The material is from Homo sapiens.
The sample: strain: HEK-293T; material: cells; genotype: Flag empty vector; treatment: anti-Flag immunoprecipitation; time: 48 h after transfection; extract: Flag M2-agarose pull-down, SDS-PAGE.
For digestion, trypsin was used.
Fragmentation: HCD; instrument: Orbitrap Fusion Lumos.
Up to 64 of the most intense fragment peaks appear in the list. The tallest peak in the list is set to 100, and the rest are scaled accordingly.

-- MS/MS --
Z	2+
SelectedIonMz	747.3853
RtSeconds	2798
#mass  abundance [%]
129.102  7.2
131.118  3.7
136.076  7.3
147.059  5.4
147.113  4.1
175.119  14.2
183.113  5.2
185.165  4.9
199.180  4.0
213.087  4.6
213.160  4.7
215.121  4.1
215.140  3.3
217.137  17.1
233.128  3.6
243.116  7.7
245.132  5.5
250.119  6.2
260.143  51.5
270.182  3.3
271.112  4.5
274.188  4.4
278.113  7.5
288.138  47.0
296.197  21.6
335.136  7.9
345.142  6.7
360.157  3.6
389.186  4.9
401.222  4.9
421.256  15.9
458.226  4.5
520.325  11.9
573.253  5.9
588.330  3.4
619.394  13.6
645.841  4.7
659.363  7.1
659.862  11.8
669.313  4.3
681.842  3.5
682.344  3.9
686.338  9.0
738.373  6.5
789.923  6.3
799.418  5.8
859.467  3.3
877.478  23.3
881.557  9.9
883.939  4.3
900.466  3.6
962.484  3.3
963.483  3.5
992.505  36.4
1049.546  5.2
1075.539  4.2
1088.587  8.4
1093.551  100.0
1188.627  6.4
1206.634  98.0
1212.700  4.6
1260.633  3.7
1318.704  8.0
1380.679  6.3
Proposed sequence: LC[+71.0371]LTDEEVVFVR - strong, 90%
Mods: propionamide on C2
Molecular formula: C66H108N16O21S
Monoisotopic mass: 1492.7596 Da
Intensity explained: 62%
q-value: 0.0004
Protein match: Insulin receptor substrate 4 (IRS4, O14654)
Position in protein: 256-267
Species: Homo sapiens
Precursor neutral mass: 1492.756 Da
Ion assignments: y(1) = 175.119 | int(LT) = 215.140 | a(2) = 260.143 | y(2) = 274.188 | b(2) = 288.138 | int(C[+71.0371]LT) = 389.186 | b(3) = 401.222 | y(3) = 421.256 | y(4) = 520.325 | y(5) = 619.394 | y(11)-H2O^2+ = 681.842 | y(11)-H2O^2+ M+1 = 682.344 | y(7)-H2O = 859.467 | y(7) = 877.478 | y(8) = 992.505 | y(9)-H2O = 1075.539 | y(9) = 1093.551 | y(10)-H2O = 1188.627 | y(10) = 1206.634 | y(11) = 1380.679